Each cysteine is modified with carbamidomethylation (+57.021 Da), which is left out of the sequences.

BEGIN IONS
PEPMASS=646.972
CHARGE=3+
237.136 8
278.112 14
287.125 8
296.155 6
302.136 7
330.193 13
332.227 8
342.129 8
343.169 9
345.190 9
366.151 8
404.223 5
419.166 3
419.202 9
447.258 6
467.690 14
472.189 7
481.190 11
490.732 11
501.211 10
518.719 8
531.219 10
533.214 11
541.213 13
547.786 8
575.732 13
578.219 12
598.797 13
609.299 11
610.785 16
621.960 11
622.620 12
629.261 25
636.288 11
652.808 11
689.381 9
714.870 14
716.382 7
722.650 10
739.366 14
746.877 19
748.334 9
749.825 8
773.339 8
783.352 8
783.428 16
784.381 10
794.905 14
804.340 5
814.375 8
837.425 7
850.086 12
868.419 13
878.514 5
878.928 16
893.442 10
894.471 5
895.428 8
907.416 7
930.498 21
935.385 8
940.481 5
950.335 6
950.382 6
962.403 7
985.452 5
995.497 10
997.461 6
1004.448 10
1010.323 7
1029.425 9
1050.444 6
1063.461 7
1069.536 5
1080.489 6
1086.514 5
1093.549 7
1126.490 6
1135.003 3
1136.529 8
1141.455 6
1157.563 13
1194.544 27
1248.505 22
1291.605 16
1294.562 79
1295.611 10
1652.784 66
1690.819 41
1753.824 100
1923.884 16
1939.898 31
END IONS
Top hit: GQTCVVHYTGM[Oxidation]LEDGKK
Conf.: 99%
Not ruled out: none found
PTMs: oxidation on M11
Elemental formula: C81H131N23O28S2
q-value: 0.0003
From protein: Peptidyl-prolyl cis-trans isomerase FKBP1A (Fkbp1a, P26883)
Protein positions: 20-36
Organism: Mus musculus
Neutral mass: 1937.894 Da
Order not fixed by the main ion series: G1-Q2, V5-H7, Y8-T9, G10-M11, L12-E13, G15-K17
Ions assigned:
- 1753.82: y15
- 1652.78: y14
- 746.88: y13++
- 868.42: y15-H2O++
- 1157.56: y10
- 893.44: y8
- 689.38: y6
- 345.19: y6++
- 332.23: y3
- 1093.55: y10-CH4SO
- 447.26: y4
- 804.34: b14++

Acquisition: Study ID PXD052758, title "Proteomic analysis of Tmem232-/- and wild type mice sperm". The sample was obtained from Mus musculus. Sample details: material: sperm from caudal epididymis; time: 8 weeks old; multiplexed genotypes: Tmem232 knockout and wild type. Digestion enzyme: trypsin. Instrument for these spectra: timsTOF Pro. Multiply charged fragments may be listed at their singly charged m/z, since the data were charge-deconvoluted.